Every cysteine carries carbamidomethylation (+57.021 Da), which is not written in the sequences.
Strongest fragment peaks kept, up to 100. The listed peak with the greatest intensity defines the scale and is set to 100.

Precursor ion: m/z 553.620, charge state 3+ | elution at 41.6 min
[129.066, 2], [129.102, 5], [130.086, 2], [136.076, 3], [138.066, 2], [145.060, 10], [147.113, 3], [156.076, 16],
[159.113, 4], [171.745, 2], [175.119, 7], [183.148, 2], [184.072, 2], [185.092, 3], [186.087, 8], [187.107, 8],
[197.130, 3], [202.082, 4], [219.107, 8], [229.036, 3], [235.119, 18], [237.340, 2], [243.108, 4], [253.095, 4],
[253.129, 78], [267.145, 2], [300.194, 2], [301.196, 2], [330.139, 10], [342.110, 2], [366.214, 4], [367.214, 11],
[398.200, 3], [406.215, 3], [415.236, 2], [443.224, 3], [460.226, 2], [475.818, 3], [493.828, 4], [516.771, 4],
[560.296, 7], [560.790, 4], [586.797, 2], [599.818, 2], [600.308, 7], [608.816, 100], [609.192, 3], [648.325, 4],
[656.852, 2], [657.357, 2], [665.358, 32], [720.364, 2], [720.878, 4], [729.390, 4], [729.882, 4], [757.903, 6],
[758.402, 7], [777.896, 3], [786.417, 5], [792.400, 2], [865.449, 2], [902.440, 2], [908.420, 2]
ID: SGGQLPSLQEETTRR (confidence 0.99)
Mods: none
Formula: C67H115N23O26
Intensity explained: 52%
Cleavages seen: 9 of 14
From protein: Protein FAM171A1 (FAM171A1, Q5VUB5)
Position in protein: 824-838
Species: Homo sapiens
Peak labels:
175.12 y(1)
460.23 y(7)^2
516.77 y(8)^2
560.30 y(9)^2
608.82 y(10)^2
665.36 y(11)^2
729.39 y(12)^2
757.90 y(13)^2
786.42 y(14)^2
145.06 b(2)
202.08 b(3)
330.14 b(4)
443.22 b(5)
415.24 y(3)-NH3
902.44 y(7)-NH3
599.82 y(10)-H2O^2
600.31 y(10)-NH3^2
656.85 y(11)-NH3^2
720.88 y(12)-NH3^2
777.90 y(14)-NH3^2
184.07 b(3)-H2O
185.09 PS internal
186.09 GQ internal
243.11 GGQ internal
657.36 y(11)-NH3^2 M+1
758.40 y(13)^2 M+1

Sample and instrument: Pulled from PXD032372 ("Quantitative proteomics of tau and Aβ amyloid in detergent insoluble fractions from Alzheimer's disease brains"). Sample origin: Homo sapiens. Recorded for this sample: material: frontal cortex; clinical group: Alzheimer's disease. Protein digestion was performed with trypsin. Acquisition: HCD on Orbitrap Eclipse.